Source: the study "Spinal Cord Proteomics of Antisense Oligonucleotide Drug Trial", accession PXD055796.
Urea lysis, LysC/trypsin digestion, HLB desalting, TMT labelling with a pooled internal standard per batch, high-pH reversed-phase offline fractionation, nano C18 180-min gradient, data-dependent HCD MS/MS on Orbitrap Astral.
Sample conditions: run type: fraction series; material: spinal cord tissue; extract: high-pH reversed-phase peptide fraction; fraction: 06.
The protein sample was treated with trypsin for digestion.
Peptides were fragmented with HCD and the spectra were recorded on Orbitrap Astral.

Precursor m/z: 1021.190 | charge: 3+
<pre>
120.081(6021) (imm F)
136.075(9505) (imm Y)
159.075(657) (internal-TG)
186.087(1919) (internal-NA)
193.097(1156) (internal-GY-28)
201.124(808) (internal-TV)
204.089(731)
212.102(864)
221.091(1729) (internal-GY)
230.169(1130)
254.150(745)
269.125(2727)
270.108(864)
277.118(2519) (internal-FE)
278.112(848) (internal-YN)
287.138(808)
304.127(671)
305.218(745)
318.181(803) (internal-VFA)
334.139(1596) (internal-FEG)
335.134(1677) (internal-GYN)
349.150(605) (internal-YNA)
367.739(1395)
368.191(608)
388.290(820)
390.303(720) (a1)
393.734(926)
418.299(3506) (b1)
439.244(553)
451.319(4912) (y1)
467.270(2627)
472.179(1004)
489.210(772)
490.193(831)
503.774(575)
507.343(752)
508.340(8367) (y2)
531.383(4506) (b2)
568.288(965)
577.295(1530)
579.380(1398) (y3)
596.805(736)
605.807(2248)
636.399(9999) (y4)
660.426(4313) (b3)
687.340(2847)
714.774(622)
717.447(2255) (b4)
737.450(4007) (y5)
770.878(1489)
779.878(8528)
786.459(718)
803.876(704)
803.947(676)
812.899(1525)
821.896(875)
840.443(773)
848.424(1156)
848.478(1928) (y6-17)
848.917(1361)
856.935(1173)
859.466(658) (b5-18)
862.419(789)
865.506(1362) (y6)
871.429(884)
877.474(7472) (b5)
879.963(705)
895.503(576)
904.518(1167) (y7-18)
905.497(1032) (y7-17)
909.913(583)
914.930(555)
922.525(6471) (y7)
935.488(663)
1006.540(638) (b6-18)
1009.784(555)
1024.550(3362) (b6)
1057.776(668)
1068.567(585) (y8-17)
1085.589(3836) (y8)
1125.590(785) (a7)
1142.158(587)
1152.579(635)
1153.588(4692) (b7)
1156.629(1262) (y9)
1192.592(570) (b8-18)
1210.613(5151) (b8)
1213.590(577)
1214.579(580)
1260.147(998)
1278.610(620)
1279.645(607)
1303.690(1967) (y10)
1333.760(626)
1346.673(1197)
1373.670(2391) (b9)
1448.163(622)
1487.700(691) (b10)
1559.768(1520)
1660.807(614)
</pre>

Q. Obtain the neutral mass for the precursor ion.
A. Taking the proton mass 1.00728 off the m/z and then multiplying by 3 gives 3060.548 Da.

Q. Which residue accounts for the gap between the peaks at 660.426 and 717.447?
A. The residue mass of glycine (G) is 57.021, which matches the gap of 57.021.

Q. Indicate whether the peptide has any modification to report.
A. Yes, list a TMTpro tag on the N-terminus, carbamidomethylation on C5 and a TMTpro tag on K23.

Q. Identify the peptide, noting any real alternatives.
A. [+304.2071]-LIEGC[+57.0215]FEGYNATVFAYGQTGAGK[+304.2071] 0.99

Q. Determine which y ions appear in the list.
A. y1, y2, y3, y4, y5, y6, y7, y8, y9 and y10.

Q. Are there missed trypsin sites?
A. Missed sites: 0.

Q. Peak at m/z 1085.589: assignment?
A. The ion y8 gives the peak at m/z 1085.589; it corresponds to the last 8 residues (YGQTGAGK), charge 1+.

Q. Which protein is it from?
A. Kinesin-like protein KIF21A (KIF21A, Q7Z4S6), residues 72 to 94.